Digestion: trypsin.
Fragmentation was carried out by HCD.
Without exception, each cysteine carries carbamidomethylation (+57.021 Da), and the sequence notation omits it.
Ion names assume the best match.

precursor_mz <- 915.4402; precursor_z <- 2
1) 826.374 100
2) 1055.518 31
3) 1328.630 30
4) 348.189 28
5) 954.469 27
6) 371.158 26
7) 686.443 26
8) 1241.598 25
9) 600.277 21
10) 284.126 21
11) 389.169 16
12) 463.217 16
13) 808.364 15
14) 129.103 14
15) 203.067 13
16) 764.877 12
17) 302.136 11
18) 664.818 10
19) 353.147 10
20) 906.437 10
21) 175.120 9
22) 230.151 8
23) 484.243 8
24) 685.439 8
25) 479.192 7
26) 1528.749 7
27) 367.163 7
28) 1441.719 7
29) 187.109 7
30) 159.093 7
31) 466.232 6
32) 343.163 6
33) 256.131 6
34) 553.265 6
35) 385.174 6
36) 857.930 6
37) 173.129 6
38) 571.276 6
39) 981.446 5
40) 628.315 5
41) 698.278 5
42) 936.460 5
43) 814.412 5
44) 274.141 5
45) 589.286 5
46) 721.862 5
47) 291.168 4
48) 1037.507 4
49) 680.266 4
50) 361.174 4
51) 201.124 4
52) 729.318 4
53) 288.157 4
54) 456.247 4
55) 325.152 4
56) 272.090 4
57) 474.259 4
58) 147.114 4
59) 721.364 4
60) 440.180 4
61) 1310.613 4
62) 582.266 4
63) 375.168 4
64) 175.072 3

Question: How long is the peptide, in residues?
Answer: It contains 17 residues.

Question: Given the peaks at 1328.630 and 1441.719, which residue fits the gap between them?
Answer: The match is leucine or isoleucine (L/I): gap 113.089, residue mass 113.084.

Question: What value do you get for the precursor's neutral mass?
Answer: The expression (m/z − 1.00728) × 2 evaluates to 1828.866 Da.

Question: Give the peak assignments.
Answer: {"y1": 147.114, "y3": 291.168, "y4": 348.189, "y5": 463.217, "y6": 600.277, "y7": 729.318, "y8": 826.374, "y9": 954.469, "y10": 1055.518, "y11": 1241.598, "y12": 1328.630, "y12^2+": 664.818, "y13": 1441.719, "y13^2+": 721.364, "y14": 1528.749, "y14^2+": 764.877, "y15^2+": 814.412, "y16^2+": 857.930, "b2": 203.067, "b3": 302.136, "b4": 389.169, "b6": 589.286, "y1-H2O": 129.103, "y6-H2O": 582.266, "y8-H2O": 808.364, "y9-H2O": 936.460, "y10-H2O": 1037.507, "y12-H2O": 1310.613, "b3-H2O": 284.126, "b4-H2O": 371.158, "b5-H2O": 484.243, "b6-H2O": 571.276, "a2": 175.072, "a3": 274.141, "a4": 361.174, "parent-H2O^2+": 906.437, "internal-SL-CO": 173.129, "internal-SV": 187.109, "internal-SL": 201.124, "internal-TK": 230.151, "internal-SLS": 288.157, "internal-SWT": 375.168, "internal-TKPE": 456.247, "internal-PEHD": 479.192, "imm(W)": 159.093, "y13^2+ 13C": 721.862}

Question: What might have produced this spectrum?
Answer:
#1 N(+0.98)SVSLSWTKPEHDGGSK: 99%

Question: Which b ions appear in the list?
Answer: b2, b3, b4 and b6.

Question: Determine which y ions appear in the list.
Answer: y1, y3, y4, y5, y6, y7, y8, y9, y10, y11, y12, y13, y14, y15 and y16.